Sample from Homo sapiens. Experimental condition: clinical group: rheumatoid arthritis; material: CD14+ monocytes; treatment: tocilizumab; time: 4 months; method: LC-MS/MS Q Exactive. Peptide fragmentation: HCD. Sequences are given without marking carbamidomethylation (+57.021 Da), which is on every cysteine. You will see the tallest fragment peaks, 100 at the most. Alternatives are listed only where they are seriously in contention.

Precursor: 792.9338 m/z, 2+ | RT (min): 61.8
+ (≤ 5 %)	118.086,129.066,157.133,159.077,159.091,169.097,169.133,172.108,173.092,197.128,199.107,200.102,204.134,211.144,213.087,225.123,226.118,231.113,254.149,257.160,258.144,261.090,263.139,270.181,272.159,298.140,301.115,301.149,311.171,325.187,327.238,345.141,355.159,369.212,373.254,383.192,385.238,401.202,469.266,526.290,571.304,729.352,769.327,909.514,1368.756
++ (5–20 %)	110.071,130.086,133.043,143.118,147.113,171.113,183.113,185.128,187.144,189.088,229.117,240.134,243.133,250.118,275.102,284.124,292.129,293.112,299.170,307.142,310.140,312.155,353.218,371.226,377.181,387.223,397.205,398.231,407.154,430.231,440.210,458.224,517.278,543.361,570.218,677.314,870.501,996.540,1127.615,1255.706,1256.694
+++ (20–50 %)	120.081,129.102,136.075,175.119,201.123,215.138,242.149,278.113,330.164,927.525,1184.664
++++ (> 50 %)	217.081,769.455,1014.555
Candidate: SELAGLSGTPEGLVVR 0.99
Calculated mass: 1583.8519 Da; Mass error: +0.7 ppm; Intensity explained: 45%; Bond coverage: 11 of 15; Protein's organism: Homo sapiens; Measured neutral mass: 1583.853 Da; Stretches of unproven order: S1-E2, P10-E11, G12-L13
Interpreted peaks:
175.12 y1
373.25 y3
543.36 y5
769.46 y7
870.50 y8
927.53 y9
1014.56 y10
1184.66 y12
1255.71 y13
217.08 b2
330.16 b3
401.20 b4
458.22 b5
571.30 b6
257.16 y2-NH3
909.51 y9-H2O
996.54 y10-H2O
312.16 b3-H2O
383.19 b4-H2O
440.21 b5-H2O
189.09 a2
430.23 a5
240.13 internal-GLS-H2O
242.15 internal-LAG
258.14 internal-GLS
270.18 internal-GLV
284.12 internal-PEG
397.21 internal-PEGL